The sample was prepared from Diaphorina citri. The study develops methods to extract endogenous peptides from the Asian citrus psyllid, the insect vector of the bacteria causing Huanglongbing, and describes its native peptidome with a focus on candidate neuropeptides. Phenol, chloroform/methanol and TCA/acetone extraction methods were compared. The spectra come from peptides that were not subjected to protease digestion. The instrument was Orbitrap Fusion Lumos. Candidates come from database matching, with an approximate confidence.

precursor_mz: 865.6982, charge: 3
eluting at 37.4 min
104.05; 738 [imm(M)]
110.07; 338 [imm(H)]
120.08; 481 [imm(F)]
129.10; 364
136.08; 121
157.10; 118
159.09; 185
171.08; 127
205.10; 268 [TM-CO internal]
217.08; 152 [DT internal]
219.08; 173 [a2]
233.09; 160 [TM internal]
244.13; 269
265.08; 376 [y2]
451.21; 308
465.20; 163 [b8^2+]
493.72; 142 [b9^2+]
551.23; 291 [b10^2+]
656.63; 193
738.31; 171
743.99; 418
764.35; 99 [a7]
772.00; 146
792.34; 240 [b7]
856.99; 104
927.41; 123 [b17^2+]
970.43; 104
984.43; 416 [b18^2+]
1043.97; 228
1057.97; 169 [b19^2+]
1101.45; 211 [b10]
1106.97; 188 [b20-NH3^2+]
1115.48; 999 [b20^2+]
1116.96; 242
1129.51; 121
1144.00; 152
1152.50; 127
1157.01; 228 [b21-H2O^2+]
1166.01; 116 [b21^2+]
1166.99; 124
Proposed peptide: DMNARGFHGDTFSRGFGNFDTMD (probable, 90%)
Modifications: none
Formula: C110H155N33O37S2
Theoretical neutral mass: 2594.0703 Da
Precursor mass error: +0.9 ppm
Cleavages seen: 9 of 22
From protein: Uncharacterized protein LOC103514327 (LOC103514327, A0A1S3DB91)
Residues whose order the peaks leave open: D1-F7, T11-G17, M22-D23